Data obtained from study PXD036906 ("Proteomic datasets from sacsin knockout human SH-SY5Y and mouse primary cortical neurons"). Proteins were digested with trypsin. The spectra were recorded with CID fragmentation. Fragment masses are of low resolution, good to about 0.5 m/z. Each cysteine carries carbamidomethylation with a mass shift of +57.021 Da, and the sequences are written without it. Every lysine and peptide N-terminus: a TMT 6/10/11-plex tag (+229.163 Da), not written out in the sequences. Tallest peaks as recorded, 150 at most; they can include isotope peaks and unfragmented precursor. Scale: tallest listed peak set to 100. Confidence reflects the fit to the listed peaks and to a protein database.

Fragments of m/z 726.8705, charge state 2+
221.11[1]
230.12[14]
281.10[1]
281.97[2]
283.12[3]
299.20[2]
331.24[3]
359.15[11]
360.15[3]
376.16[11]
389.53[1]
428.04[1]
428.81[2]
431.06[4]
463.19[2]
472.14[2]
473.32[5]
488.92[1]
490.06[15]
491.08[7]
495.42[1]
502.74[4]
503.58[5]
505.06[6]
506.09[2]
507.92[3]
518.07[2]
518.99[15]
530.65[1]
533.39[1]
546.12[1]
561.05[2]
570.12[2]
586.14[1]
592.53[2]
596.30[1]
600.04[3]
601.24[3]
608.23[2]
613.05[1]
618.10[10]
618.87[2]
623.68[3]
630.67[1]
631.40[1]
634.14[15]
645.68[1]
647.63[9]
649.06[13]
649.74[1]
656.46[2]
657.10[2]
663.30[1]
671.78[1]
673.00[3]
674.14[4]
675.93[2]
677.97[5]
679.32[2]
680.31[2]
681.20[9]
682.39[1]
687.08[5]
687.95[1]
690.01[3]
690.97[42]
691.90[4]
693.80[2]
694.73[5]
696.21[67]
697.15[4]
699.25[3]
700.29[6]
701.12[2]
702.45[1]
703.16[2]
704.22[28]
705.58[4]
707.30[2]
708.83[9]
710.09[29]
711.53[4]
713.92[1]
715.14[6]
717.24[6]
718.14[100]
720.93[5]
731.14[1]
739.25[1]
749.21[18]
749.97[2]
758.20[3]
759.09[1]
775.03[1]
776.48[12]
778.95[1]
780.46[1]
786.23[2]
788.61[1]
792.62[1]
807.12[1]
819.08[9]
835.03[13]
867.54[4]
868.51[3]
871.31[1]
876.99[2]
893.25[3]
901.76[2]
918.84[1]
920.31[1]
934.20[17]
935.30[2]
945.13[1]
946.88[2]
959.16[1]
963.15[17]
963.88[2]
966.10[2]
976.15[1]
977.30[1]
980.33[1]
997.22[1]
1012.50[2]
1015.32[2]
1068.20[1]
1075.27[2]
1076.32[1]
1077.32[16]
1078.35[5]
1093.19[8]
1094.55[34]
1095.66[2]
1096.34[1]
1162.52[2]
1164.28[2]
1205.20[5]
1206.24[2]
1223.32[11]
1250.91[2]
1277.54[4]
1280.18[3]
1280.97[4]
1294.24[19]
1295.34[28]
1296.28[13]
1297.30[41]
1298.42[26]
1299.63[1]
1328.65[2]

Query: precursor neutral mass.
Evaluating 2 × (m/z − 1.00728) gives 1451.726 Da.

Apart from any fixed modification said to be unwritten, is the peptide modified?
Modifications to report: none.

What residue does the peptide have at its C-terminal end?
Lysine, written K.

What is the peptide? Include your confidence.
  ECGQMQNK | very strong, 99%

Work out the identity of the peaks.
359.15: b1 or y1-NH3
376.16: y1
490.06: y2
518.99: b2
601.24: y3-NH3
618.10: y3
687.08: b4-NH3
687.95: b4-NH3 13C
704.22: b4
718.14: parent-H2O^2
749.21: y4
835.03: b5
934.20: y6
963.15: b6
1077.32: b7
1078.35: b7 13C
1094.55: y7
1095.66: y7 13C

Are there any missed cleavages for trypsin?
Missed sites: 0.

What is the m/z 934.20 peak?
m/z 934.20 is labelled y6, which refers to the last 6 residues (GQMQNK), charge 1+.